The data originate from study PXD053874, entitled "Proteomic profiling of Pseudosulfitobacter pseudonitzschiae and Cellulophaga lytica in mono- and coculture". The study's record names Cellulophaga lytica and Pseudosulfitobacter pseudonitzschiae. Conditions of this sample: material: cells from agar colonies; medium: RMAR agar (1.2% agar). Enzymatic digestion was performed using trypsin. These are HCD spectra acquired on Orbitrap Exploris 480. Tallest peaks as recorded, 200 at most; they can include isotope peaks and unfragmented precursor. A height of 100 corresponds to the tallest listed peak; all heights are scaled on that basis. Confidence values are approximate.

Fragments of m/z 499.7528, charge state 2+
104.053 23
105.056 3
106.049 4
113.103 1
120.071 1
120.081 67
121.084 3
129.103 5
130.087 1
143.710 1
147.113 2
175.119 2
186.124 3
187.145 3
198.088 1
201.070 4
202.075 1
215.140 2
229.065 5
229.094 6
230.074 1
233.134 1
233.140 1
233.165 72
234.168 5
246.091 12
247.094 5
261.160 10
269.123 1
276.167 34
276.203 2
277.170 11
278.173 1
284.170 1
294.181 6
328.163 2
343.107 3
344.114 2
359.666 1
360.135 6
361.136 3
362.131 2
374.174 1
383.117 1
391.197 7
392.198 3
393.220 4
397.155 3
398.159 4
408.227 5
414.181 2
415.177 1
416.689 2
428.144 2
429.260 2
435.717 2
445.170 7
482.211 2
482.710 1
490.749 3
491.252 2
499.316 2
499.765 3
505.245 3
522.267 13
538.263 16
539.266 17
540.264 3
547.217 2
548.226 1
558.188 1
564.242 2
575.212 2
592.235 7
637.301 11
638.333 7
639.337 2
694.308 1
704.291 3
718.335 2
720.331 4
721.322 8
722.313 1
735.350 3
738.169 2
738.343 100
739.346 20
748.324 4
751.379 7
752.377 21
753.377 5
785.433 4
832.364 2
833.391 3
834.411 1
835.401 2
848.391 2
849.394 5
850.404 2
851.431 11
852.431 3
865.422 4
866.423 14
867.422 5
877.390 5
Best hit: FITDNNFK (confident, 99%)
Formula: C46H67N11O14; Calculated monoisotopic mass: 997.4869 Da; Neutral mass: 997.491 Da; Order not shown by the fragments: none
Ions assigned: F immonium = 120.081 | F immonium iso1 = 121.084 | y1-H2O = 129.103 | y1-NH3 = 130.087 | y1 = 147.113 | int. IT-CO = 187.145 | int. IT = 215.140 | int. NN = 229.094 | a2 = 233.165 | a2 iso1 = 234.168 | b2 = 261.160 | y2 = 294.181 | y3-NH3 = 391.197 | y3-NH3 iso1 = 392.198 | y3 = 408.227 | int. TDNN = 445.170 | p-H2O++ = 490.749 | p-H2O++ iso1 = 491.252 | y4-NH3 = 505.245 | y4 = 522.267 | y5 = 637.301 | y6-H2O = 720.331 | y6-NH3 = 721.322 | y6 = 738.343 | y6 iso1 = 739.346 | y7-NH3 = 834.411 | y7 = 851.431 | y7 iso1 = 852.431
Probable second peptide in the scan: MNNVFDTR/2 at m/z 498.73, with y1 = 175.119 | b2 = 246.091 | y2 = 276.167 | b3 = 360.135 | y4 = 538.263 | y6 = 751.379 | y7 = 865.422